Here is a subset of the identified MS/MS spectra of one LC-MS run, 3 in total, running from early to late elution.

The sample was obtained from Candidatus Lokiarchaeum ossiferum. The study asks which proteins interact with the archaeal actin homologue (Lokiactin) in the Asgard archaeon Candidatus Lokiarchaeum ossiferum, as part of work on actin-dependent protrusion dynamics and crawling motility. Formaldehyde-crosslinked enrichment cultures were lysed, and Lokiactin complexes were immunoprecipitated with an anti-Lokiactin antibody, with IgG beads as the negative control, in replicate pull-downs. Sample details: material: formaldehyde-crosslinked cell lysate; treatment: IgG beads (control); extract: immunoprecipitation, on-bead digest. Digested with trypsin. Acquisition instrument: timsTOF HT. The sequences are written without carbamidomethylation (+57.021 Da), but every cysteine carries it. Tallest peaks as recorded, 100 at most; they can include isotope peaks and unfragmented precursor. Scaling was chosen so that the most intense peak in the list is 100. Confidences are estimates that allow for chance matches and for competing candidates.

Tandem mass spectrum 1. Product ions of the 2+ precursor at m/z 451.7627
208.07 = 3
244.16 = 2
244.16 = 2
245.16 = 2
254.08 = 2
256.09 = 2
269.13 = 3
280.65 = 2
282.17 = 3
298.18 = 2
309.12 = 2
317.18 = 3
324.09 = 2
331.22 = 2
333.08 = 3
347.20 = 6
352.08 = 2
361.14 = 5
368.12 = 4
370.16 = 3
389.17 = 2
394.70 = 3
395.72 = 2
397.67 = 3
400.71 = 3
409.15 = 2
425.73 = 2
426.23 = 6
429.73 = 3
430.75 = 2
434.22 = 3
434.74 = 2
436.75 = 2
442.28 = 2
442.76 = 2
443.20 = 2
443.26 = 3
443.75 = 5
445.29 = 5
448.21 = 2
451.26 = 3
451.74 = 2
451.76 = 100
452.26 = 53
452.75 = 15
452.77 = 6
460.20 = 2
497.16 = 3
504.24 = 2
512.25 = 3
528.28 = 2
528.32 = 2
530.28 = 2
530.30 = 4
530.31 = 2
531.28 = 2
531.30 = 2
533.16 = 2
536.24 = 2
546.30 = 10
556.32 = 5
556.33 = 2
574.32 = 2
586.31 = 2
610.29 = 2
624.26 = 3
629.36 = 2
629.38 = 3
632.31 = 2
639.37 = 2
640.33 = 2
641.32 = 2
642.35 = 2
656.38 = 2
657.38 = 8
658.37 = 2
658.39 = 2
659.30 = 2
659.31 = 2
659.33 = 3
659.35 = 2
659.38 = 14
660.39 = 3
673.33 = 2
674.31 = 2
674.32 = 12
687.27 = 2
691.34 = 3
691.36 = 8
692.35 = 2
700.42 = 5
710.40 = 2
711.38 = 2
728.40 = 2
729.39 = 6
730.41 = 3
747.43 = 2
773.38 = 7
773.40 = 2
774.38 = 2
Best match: SRLAQTAR
Chance of being right: 90%
Labelled peaks:
  347.20 y3
  546.30 y5
  659.38 y6
  556.32 b5
  657.38 b6
  728.40 b7
  528.28 y5-H2O
  642.35 y6-NH3
  639.37 b6-H2O
  710.40 b7-H2O
  711.38 b7-NH3
  528.32 a5
  442.76 parent-H2O^2
  451.76 parent^2
  452.26 parent^2 M+1
  660.39 y6 M+1

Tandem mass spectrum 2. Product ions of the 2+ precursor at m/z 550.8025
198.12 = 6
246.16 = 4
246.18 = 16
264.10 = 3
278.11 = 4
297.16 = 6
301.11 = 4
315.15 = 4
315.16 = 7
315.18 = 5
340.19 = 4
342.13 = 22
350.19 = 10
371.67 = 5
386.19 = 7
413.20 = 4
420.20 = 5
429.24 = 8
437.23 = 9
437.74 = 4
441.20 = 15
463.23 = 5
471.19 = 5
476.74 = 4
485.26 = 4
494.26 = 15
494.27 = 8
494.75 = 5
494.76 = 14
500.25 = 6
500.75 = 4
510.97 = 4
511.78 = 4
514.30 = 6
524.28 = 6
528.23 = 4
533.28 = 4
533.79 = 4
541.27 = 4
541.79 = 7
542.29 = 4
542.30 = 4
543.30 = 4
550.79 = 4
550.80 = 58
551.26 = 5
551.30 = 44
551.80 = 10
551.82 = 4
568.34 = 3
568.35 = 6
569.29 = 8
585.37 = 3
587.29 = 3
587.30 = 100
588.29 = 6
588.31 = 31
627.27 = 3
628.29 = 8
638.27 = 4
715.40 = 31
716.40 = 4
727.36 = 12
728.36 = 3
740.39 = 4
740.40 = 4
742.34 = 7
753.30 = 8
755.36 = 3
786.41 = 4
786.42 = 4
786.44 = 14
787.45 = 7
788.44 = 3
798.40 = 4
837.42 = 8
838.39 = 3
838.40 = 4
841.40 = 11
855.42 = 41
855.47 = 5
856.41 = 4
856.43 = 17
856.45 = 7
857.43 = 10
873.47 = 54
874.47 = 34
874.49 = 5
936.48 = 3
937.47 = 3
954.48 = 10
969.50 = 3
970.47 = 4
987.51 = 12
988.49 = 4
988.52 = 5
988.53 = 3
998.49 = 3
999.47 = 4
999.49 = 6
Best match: LNSAKPEDVK
Chance of being right: 99%
Labelled peaks:
  246.18 y2
  587.30 y5
  715.40 y6
  786.44 y7
  873.47 y8
  437.23 y8^2
  987.51 y9
  494.26 y9^2
  315.16 b3
  514.30 b5
  740.40 b7
  855.42 b8
  954.48 b9
  569.29 y5-H2O
  855.47 y8-H2O
  856.45 y8-NH3
  969.50 y9-H2O
  970.47 y9-NH3
  485.26 y9-H2O^2
  297.16 b3-H2O
  837.42 b8-H2O
  838.39 b8-NH3
  936.48 b9-H2O
  937.47 b9-NH3
  541.79 parent-H2O^2
  542.29 parent-NH3^2
  550.80 parent^2
  342.13 internal PED
  437.74 y8^2 M+1
  494.76 y9^2 M+1
  551.30 parent^2 M+1
  551.80 parent^2 M+2
  588.31 y5 M+1
  856.43 b8 M+1
  857.43 b8 M+2
  874.47 y8 M+1
  988.52 y9 M+1

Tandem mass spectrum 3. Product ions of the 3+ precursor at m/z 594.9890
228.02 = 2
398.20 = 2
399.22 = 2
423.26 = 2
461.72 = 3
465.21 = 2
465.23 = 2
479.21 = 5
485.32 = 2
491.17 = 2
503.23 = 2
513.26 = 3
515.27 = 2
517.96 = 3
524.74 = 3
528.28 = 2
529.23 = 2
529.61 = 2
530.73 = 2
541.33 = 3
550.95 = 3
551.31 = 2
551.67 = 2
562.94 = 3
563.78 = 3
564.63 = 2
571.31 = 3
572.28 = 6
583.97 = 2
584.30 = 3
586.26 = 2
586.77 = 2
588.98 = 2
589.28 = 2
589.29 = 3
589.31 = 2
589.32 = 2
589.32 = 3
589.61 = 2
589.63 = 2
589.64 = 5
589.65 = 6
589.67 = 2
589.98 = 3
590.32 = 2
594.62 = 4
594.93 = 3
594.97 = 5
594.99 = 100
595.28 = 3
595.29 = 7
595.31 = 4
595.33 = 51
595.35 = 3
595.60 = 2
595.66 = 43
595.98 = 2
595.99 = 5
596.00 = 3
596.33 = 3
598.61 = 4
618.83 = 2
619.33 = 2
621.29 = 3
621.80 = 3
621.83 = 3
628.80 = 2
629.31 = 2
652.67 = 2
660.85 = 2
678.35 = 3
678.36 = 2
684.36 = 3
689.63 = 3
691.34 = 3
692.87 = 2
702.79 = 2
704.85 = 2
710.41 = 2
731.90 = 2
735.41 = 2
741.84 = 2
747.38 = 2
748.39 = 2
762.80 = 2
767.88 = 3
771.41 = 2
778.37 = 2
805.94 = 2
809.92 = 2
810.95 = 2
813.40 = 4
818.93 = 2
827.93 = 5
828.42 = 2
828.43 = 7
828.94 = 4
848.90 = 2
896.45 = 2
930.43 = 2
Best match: KGEIIVSKDEHFQPR
Chance of being right: 99%
Labelled peaks:
  684.36 y5
  813.40 y6
  572.28 y9^2
  621.83 y10^2
  678.35 y11^2
  827.93 y14^2
  541.33 b5
  618.83 b11^2
  398.20 y6-H2O^2
  563.78 y9-NH3^2
  818.93 y14-H2O^2
  710.41 b7-NH3
  747.38 b13-H2O^2
  588.98 parent-H2O^3
  589.31 parent-NH3^3
  594.99 parent^3
  619.33 b11^2 M+1
  828.43 y14^2 M+1
  828.94 y14^2 M+2